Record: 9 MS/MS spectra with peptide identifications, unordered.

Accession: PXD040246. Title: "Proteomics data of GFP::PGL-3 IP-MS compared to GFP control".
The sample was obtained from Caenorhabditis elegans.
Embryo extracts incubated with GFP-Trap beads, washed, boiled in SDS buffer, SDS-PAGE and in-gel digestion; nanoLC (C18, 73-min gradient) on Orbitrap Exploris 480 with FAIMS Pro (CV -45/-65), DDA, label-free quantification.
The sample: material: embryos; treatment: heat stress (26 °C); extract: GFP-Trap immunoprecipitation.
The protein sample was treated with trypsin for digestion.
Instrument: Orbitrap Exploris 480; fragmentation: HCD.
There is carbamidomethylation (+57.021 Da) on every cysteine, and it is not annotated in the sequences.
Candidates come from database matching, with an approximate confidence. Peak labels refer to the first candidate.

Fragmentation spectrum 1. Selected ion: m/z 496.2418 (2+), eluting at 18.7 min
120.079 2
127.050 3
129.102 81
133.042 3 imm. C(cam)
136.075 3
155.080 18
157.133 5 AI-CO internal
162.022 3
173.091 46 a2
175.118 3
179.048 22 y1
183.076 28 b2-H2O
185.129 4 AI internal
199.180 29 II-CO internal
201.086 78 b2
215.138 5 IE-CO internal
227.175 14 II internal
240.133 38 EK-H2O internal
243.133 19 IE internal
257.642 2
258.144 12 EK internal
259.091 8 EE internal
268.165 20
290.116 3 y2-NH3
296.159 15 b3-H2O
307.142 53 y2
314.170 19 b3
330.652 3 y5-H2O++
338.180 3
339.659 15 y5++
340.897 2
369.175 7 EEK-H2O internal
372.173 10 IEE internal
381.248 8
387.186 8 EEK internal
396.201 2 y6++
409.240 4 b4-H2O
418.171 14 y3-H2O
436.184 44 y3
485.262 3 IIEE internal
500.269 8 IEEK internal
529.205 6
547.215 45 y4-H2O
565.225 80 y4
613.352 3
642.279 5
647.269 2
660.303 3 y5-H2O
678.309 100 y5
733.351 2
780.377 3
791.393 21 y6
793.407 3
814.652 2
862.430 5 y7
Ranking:
1. EAIIEEKC: 99%
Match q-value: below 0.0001

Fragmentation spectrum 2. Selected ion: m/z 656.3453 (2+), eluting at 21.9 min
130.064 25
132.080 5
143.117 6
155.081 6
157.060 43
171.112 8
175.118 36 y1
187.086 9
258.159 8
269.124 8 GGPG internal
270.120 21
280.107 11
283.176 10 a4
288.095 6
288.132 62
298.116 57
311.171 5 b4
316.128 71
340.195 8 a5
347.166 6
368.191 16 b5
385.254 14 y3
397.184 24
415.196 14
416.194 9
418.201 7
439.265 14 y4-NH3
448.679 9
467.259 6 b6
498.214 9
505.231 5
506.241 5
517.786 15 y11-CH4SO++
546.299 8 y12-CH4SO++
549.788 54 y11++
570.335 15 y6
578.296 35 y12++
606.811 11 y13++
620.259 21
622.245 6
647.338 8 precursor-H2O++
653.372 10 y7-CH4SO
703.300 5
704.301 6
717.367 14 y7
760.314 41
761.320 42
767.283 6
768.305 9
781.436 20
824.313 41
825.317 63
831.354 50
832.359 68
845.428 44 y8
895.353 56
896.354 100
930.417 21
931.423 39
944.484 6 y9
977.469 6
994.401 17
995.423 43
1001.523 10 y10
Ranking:
1. VGGPGVQM[+15.9949]GGAPIR: 99%
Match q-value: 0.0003

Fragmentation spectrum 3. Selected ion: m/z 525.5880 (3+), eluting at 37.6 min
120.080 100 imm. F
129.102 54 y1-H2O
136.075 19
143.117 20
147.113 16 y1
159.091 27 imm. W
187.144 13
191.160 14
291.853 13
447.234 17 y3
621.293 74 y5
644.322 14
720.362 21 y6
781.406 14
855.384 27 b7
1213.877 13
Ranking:
1. EKFSSEFVSSWNK: 90%
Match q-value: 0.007

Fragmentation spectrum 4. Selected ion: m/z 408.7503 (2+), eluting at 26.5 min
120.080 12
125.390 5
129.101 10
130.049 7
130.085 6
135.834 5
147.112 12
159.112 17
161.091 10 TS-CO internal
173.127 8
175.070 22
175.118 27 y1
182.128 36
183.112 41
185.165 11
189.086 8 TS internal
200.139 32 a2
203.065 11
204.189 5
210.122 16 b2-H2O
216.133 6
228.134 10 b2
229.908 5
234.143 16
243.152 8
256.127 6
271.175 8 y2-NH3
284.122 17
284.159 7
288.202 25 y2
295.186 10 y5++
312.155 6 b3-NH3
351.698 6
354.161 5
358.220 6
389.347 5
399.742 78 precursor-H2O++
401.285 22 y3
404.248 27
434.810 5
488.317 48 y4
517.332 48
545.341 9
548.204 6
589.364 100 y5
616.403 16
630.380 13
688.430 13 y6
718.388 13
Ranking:
1. QVTSILR: 99%
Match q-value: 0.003

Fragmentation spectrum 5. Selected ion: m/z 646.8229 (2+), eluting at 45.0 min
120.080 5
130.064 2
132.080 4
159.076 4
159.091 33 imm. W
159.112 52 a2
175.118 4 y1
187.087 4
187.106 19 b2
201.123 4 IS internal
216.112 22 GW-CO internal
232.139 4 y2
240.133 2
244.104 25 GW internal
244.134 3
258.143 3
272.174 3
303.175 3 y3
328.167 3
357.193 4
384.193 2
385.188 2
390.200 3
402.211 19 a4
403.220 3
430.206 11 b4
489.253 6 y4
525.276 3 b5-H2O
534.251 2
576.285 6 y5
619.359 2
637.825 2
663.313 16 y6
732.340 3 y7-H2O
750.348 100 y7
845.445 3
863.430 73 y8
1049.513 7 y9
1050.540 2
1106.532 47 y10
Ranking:
1. SVGWISSSWAGR: 99%
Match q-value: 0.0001

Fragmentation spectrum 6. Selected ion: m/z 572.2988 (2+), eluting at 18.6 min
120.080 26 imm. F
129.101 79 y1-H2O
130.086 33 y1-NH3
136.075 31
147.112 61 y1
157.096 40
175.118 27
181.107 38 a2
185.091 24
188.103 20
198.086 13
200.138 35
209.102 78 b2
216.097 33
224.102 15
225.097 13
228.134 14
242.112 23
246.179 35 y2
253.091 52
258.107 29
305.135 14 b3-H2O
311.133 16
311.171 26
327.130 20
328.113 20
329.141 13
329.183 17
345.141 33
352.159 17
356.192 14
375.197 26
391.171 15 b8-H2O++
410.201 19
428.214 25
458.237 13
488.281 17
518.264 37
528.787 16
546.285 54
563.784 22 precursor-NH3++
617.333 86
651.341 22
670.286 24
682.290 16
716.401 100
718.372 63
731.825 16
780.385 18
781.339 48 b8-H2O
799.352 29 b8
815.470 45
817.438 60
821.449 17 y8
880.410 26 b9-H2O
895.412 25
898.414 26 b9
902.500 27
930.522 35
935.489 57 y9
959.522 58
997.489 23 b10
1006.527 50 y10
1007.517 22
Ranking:
1. HANANGFSVVK: 99%
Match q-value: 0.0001

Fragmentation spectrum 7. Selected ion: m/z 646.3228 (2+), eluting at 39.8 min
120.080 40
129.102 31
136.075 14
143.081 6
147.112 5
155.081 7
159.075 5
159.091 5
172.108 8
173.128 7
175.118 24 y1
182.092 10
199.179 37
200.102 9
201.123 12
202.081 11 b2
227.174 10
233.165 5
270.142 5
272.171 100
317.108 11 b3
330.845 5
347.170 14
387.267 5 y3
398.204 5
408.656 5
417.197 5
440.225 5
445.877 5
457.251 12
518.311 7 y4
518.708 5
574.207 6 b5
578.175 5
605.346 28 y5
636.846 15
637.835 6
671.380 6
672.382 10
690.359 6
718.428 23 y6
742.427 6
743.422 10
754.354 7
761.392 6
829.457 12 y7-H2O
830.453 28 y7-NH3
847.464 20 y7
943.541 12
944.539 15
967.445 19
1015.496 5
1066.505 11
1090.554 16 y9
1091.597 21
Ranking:
1. SNDQELSMVLR: 90%
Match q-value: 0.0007

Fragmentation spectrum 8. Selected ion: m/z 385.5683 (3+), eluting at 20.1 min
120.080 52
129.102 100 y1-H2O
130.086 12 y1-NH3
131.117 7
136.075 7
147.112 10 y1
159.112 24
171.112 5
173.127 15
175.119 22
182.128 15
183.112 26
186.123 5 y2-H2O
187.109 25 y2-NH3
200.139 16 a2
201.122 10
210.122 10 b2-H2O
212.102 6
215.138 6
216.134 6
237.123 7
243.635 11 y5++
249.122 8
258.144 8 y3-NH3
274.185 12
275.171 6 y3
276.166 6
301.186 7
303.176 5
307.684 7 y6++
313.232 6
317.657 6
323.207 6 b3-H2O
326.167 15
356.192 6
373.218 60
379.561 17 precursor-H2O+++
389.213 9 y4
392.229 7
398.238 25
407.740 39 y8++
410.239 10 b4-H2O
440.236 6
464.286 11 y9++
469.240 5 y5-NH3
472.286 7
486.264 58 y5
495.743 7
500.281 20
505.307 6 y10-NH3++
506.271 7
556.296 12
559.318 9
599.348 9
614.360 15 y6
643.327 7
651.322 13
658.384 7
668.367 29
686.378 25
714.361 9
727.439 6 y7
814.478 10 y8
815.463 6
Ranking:
1. QVISLKPNAGK: 99%
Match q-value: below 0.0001

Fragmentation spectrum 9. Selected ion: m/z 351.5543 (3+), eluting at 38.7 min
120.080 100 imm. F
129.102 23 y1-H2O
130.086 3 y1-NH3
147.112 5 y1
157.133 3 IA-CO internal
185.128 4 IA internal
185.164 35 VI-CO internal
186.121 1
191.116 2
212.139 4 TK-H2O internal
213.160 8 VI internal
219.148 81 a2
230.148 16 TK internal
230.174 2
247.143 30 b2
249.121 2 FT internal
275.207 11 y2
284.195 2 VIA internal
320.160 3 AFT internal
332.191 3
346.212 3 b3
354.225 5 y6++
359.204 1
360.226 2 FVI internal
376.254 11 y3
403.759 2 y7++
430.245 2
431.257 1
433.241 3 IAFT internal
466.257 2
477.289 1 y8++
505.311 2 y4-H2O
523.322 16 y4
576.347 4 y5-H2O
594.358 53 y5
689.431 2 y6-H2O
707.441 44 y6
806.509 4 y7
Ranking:
1. VFVIAFTKK: 99%
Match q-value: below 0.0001